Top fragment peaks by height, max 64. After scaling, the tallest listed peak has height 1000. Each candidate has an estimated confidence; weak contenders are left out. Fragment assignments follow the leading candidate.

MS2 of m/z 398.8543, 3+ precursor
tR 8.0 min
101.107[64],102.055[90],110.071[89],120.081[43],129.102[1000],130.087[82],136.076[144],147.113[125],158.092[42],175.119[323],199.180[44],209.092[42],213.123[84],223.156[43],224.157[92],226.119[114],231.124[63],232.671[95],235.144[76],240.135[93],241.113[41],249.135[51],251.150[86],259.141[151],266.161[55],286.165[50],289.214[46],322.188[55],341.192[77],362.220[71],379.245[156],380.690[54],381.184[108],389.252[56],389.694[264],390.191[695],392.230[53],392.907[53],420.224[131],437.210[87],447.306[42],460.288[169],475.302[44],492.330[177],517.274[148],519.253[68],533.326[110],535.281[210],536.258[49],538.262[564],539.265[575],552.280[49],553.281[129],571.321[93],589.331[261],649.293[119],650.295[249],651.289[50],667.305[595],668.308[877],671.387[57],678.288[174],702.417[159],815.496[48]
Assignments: 175.119: y1 | 420.224: y4 | 517.274: y5 | 259.141: y5^2 | 678.288: b6 | 158.092: y1-17 | 650.295: a6 | 102.055: E immonium | 136.076: Y immonium
Rank 1: GYRDGEPGSTR (90%)
Modified residues: none
Precursor mass error: -1.2 ppm
Matched intensity: 14%
Bond coverage: 3 of 10
Protein: Gliding motility-associated lipoprotein GldJ (Celly_2068, F0REB5)
Location: 435-445
Order taken from the database: G1-E6, G8-T10

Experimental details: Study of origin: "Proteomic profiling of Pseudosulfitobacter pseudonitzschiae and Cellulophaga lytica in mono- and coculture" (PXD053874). Species in the dataset: Cellulophaga lytica and Pseudosulfitobacter pseudonitzschiae. Sample details: material: cells from agar colonies; medium: RMAR agar (1.2% agar). The proteins underwent trypsin digestion. The measurements used Orbitrap Exploris 480 as the mass spectrometer and HCD for fragmentation.